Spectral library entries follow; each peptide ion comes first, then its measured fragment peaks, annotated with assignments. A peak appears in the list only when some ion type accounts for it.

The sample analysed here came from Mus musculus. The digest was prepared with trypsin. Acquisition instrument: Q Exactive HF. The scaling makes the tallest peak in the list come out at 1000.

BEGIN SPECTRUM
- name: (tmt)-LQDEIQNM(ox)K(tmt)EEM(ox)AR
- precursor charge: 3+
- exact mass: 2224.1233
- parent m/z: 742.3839
101.071=116[Q immonium] 102.056=53[E immonium] 112.087=49[R-NH3 immonium]
158.093=87[y1-NH3] 175.119=336[y1] 229.130=42[y2-NH3]
230.170=1000[intact tag] 246.156=107[y2] 315.259=195[a1]
329.194=112[y3-CH4SO] 343.254=272[b1] 373.137=33[int QDE]
443.318=42[a2] 458.236=96[y4-CH4SO] 471.313=123[b2]
586.340=444[b3] 587.278=53[y5-CH4SO] 687.388=83[a4]
715.384=447[b4] 721.051=55[precursor-CH4SO^3] 800.473=40[a5]
828.470=161[b5] 956.530=92[b6] 1042.570=50[a7]
1070.573=65[b7]
END SPECTRUM
Assignment confidence: 99%

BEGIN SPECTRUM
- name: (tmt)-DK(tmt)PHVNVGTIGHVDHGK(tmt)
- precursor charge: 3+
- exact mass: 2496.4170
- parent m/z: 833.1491
110.072=507[H immonium] 167.093=52[int GH-CO] 195.088=180[int GH]
209.140=72[int HV-CO] 214.119=36[int VN] 230.171=812[intact tag]
235.119=78[int PH] 237.135=78[int HV] 253.094=36[int DH]
285.682=53[y3^2] 294.157=51[int GHV] 308.172=45[int IGH]
345.197=328[b1] 351.731=52[b2^2] 352.162=53[int HVD]
376.276=258[y1] 392.730=47[y5^2] 409.184=83[int GHVD]
433.298=645[y2] 448.231=36[int PHVN] 455.322=128[int K(tmt)P]
461.259=86[y6^2] 468.788=502[b4^2] 489.771=96[y7^2]
518.322=197[b5^2] 570.357=1000[y3] 575.345=558[b6^2]
624.880=128[b7^2] 653.390=216[b8^2] 667.373=35[y4-H2O]
674.459=93[a2] 685.384=594[y4] 694.909=284[b9-H2O^2]
702.456=310[b2] 703.913=151[b9^2] 751.450=80[b10-H2O^2]
784.454=306[y5] 788.967=98[b11^2] 908.573=80[a4]
921.512=116[y6] 936.569=198[b4] 964.540=57[b14^2]
978.533=248[y7] 1007.643=81[a5] 1035.641=68[b5]
1091.623=76[y8] 1149.682=126[b6] 1220.759=34[a7]
1248.747=36[b7] 1249.679=91[y10] 1389.799=42[b9-NH3]
1406.810=46[b9]
END SPECTRUM
Assignment confidence: 99%

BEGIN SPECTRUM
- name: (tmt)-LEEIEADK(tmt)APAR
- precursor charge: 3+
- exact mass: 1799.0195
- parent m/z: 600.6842
102.056=138[E immonium] 112.088=55[R-NH3 immonium] 158.093=70[y1-NH3]
175.119=305[y1] 229.130=33[y2-NH3] 230.170=1000[intact tag]
315.259=95[a1] 326.182=105[y3-NH3] 343.209=79[y3]
343.254=129[b1] 386.256=265[y5^2] 414.246=61[y4]
444.304=39[a2] 472.297=160[b2] 479.289=50[y7^2]
544.331=48[int ADK(tmt)] 573.346=98[a3] 686.430=25[a4]
693.900=91[b8^2] 714.424=106[b4] 771.503=67[y5]
843.468=93[b5] 914.504=38[b6] 957.570=27[y7]
1029.531=159[b7] 1086.611=43[y8] 1199.697=41[y9]
END SPECTRUM
Assignment confidence: 99%